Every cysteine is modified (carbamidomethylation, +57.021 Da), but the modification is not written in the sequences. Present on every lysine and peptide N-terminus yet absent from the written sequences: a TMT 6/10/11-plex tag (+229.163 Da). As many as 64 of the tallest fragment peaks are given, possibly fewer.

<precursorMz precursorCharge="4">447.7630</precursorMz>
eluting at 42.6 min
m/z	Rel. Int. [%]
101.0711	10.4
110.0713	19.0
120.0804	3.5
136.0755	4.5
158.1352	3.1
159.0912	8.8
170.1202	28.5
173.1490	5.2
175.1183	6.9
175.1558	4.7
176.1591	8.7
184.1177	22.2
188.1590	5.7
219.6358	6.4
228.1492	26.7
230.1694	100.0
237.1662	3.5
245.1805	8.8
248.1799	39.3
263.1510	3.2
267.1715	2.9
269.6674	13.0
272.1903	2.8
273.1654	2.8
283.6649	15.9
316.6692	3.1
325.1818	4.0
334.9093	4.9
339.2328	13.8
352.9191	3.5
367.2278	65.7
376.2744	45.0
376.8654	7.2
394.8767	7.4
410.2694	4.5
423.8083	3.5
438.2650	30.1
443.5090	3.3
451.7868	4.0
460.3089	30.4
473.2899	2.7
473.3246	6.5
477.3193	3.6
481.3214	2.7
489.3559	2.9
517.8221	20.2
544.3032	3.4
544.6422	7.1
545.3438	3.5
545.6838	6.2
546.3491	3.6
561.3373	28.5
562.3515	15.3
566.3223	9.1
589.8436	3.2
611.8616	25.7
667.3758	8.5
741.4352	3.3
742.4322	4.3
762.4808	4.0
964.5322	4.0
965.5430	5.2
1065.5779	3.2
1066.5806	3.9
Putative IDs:
- HAQTSDKWK: 99%
Molecular formula: C72[13C]12H133N18[15N]3O21
Theoretical neutral mass: 1787.0299 Da
Share of listed intensity explained: 64%
Cleavages seen: 8 of 8
Species: Mus musculus
Neutral mass: 1787.023 Da
Order taken from the database: none
Annotated peaks: 101.0711 Q immonium; 110.0713 H immonium; 159.0912 W immonium; 184.1177 b1^2; 219.6358 b2^2; 230.1694 whole tag; 273.1654 y2-NH3^2; 283.6649 b3^2; 325.1818 b4-H2O^2; 339.2328 a1; 367.2278 b1; 376.2744 y1; 410.2694 a2; 438.2650 b2; 443.5090 parent-NH3^4; 460.3089 y3^2; 473.2899 int(DK); 517.8221 y4^2; 561.3373 y5^2; 562.3515 y2; 566.3223 b3; 611.8616 y6^2; 667.3758 b4

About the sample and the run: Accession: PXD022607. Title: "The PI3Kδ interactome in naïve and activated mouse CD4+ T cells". Sample from Mus musculus. Recorded for this sample: material: CD4+ T cell blasts; extract: streptavidin affinity purification; mixed: p110δ-AviTag vs control pull-down, unstimulated vs TCR-stimulated. The protein sample was treated with trypsin for digestion. Recorded with HCD fragmentation (instrument: Q Exactive Plus).